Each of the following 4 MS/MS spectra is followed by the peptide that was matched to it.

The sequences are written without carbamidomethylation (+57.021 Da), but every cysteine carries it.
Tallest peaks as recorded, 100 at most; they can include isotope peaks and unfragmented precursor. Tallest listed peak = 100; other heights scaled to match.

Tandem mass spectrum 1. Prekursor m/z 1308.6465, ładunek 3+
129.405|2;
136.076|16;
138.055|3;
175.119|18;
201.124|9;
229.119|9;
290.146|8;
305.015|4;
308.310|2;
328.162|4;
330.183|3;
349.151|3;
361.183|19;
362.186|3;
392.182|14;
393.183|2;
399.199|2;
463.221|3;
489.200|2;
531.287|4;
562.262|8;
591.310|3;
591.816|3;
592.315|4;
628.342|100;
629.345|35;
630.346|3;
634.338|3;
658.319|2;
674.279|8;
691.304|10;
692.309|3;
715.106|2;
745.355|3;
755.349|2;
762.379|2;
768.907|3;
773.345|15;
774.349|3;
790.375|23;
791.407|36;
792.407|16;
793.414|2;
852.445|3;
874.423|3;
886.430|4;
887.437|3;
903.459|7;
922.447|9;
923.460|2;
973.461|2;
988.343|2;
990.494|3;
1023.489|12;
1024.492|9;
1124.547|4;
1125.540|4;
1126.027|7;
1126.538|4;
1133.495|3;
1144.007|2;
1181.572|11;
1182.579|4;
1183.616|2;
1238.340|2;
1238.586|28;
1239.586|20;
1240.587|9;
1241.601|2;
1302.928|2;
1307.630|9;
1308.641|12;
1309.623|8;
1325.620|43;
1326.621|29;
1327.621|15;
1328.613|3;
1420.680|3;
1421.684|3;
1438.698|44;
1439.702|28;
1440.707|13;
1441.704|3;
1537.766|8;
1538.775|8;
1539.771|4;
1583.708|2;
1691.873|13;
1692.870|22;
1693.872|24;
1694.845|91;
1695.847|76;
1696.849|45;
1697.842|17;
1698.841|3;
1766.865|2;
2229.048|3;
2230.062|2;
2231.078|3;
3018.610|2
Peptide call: TFNSIMKCDVDIRKDLYANTVLSGGTTMYPGIADR via the M+1 peak (high)
Peak assignments: 175.119 y1+, 290.146 y2+, 361.183 y3+, 531.287 y5+, 628.342 y6+, 791.407 y7+, 922.447 y8+, 1023.489 y9+, 1124.547 y10+, 1181.572 y11+, 1238.586 y12+, 1325.620 y13+, 1438.698 y14+, 1537.766 y15+, 1420.680 y14-H2O+, 201.124 internal SI, 229.119 internal DI, 349.151 internal FNS, 392.182 internal DLY, 463.221 internal DLYA, 136.076 imm. Y, 362.186 y3+ iso1, 393.183 internal DLY iso1, 629.345 y6+ iso1, 630.346 y6+ iso2, 792.407 y7+ iso1, 793.414 y7+ iso2, 1024.492 y9+ iso1, 1182.579 y11+ iso1, 1239.586 y12+ iso1, 1240.587 y12+ iso2, 1241.601 y12+ iso3, 1326.621 y13+ iso1, 1327.621 y13+ iso2, 1328.613 y13+ iso3, 1421.684 y14-H2O+ iso1, 1439.702 y14+ iso1, 1440.707 y14+ iso2, 1441.704 y14+ iso3, 1538.775 y15+ iso1, 1539.771 y15+ iso2

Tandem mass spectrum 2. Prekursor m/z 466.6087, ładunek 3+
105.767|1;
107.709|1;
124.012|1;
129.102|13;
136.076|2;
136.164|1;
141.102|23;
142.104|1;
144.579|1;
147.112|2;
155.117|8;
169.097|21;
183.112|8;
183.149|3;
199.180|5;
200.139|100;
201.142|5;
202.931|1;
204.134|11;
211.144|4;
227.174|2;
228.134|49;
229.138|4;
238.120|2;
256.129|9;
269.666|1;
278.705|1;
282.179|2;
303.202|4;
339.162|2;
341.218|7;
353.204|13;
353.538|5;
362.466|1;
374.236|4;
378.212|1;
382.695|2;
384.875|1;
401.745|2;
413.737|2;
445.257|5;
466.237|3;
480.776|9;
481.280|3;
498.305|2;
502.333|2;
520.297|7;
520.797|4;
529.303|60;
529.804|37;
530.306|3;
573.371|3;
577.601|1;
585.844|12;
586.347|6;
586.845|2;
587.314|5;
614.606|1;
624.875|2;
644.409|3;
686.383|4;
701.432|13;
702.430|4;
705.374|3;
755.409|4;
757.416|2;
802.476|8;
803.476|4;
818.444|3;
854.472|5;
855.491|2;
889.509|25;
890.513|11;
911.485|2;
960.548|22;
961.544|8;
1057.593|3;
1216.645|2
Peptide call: NIIPASTGAAKAVGK (very high)
Peak assignments: 147.112 y1+, 204.134 y2+, 303.202 y3+, 374.236 y4+, 502.333 y5+, 573.371 y6+, 644.409 y7+, 701.432 y8+, 802.476 y9+, 401.745 y9++, 889.509 y10+, 445.257 y10++, 960.548 y11+, 480.776 y11++, 1057.593 y12+, 529.303 y12++, 353.204 y12+++, 585.844 y13++, 228.134 b2+, 341.218 b3+, 129.102 y1-H2O+, 520.297 y12-H2O++, 200.139 a2+, 141.102 internal PA-CO, 169.097 internal PA, 183.149 internal IP-CO, 199.180 internal II-CO, 211.144 internal IP, 227.174 internal II, 238.120 internal PAS-H2O, 256.129 internal PAS, 282.179 internal IPA, 142.104 internal PA-CO iso1, 201.142 a2+ iso1, 229.138 b2+ iso1, 353.538 y12+++ iso1, 481.280 y11++ iso1, 520.797 y12-H2O++ iso1, 529.804 y12++ iso1, 530.306 y12++ iso2, 586.347 y13++ iso1, 586.845 y13++ iso2, 702.430 y8+ iso1, 803.476 y9+ iso1, 890.513 y10+ iso1, 961.544 y11+ iso1

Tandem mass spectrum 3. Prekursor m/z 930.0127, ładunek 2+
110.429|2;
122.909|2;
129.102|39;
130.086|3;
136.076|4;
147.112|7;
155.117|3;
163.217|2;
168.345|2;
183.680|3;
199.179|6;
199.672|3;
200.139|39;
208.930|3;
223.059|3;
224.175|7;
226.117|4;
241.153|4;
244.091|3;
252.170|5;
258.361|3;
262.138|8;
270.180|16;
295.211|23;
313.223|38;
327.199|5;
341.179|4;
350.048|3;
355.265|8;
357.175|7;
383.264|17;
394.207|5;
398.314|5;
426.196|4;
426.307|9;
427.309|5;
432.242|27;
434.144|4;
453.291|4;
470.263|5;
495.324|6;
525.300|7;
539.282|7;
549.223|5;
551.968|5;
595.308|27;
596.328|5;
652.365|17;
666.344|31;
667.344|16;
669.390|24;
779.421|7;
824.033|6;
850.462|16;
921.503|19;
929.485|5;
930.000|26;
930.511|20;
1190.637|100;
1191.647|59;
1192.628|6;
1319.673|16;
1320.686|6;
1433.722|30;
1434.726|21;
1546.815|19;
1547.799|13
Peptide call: [+43.0058]-RIINEPTAAAIAYGLDK (high)
Peak assignments: 147.112 y1+, 262.138 y2+, 432.242 y4+, 595.308 y5+, 666.344 y6+, 779.421 y7+, 850.462 y8+, 921.503 y9+, 1190.637 y12+, 1319.673 y13+, 1433.722 y14+, 1546.815 y15+, 129.102 y1-H2O+, 130.086 y1-NH3+, 930.000 p++, 244.091 internal NE, 327.199 internal AAAI, 341.179 internal PTAA, 357.175 internal INE, 525.300 internal PTAAAI, 136.076 imm. Y, 667.344 y6+ iso1, 1191.647 y12+ iso1, 1320.686 y13+ iso1, 1434.726 y14+ iso1

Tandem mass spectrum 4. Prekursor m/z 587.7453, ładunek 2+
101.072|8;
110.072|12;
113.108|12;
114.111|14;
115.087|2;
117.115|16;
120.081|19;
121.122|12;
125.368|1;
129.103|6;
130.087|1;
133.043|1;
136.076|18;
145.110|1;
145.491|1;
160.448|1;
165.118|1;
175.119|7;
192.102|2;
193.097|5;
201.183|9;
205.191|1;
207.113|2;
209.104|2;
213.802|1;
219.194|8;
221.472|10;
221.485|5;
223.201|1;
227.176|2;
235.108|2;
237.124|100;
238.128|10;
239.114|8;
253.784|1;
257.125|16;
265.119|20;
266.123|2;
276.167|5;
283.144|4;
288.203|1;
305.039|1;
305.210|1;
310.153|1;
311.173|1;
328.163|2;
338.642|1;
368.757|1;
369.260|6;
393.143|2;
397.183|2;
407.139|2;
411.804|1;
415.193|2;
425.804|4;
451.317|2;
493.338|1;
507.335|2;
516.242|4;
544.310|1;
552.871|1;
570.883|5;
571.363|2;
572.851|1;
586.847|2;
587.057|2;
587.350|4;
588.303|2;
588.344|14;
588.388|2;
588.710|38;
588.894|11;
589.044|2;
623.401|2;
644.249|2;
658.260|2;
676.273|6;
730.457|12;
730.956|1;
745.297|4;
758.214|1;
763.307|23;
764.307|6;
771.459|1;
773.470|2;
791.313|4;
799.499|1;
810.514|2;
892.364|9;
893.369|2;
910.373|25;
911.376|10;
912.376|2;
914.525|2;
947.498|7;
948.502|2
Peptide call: TYFSCTSAHT (very high)
Peak assignments: 257.125 y2+, 328.163 y3+, 415.193 y4+, 516.242 y5+, 676.273 y6+, 338.642 y6++, 763.307 y7+, 910.373 y8+, 265.119 b2+, 239.114 y2-H2O+, 310.153 y3-H2O+, 397.183 y4-H2O+, 658.260 y6-H2O+, 745.297 y7-H2O+, 892.364 y8-H2O+, 237.124 a2+, 207.113 internal FS-CO, 209.104 internal AH, 235.108 internal FS, 110.072 imm. H, 120.081 imm. F, 133.043 imm. C(cam), 136.076 imm. Y, 238.128 a2+ iso1, 266.123 b2+ iso1, 764.307 y7+ iso1, 893.369 y8-H2O+ iso1, 911.376 y8+ iso1, 912.376 y8+ iso2

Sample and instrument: The sample was obtained from Homo sapiens. Note that fragmentation was by HCD.